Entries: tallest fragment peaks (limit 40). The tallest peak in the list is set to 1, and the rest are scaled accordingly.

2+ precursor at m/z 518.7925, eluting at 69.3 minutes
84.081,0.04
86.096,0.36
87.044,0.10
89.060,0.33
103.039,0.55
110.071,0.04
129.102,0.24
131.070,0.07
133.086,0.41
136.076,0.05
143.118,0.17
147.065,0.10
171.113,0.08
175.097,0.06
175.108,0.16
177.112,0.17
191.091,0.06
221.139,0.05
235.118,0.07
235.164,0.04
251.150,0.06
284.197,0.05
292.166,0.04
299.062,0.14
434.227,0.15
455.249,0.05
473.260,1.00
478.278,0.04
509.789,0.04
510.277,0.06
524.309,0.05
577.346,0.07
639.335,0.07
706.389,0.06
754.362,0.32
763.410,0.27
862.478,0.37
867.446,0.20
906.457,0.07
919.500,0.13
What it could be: {"HLINVEGVGV": "99%"}
Chemical formula: C46H77N13O14
Calculated mass: 1035.5713 Da
Matched intensity: 26%
Cleavages seen: 7 of 9
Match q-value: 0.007
Source protein: Actin-related protein 2 (ACTR2, P61160)
Residues: 269-278
Species: Homo sapiens
Measured neutral mass: 1035.570 Da
Residues the ladder does not order: H1-L2, I3-N4
Labelled peaks:
86.096	imm. L/I
110.071	imm. H
175.108	y2+
251.150	b2+
478.278	b4+
509.789	precursor-H2O++
510.277	precursor-NH3++
577.346	b5+
706.389	b6+
763.410	b7+
862.478	b8+
919.500	b9+
Likely also present: GLIDDYKTL (2+), giving b2+ 171.113, b3+ 284.197, y4+ 524.309, y5+ 639.335, y6+ 754.362, y7+ 867.446, b8+ 906.457

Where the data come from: The biological material was derived from Homo sapiens. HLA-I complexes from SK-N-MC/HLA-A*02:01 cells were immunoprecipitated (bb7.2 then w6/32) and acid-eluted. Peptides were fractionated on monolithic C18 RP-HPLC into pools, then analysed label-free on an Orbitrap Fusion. Sample details: run type: fraction series; strain: SK-N-MC expressing HLA-A*02:01; material: cells; health: Ewing sarcoma; treatment: untreated; extract: HLA class I peptides (bb7.2 immunoprecipitation); fraction: 2. No enzymatic digestion preceded the measurement of these peptides. Run on Orbitrap Fusion.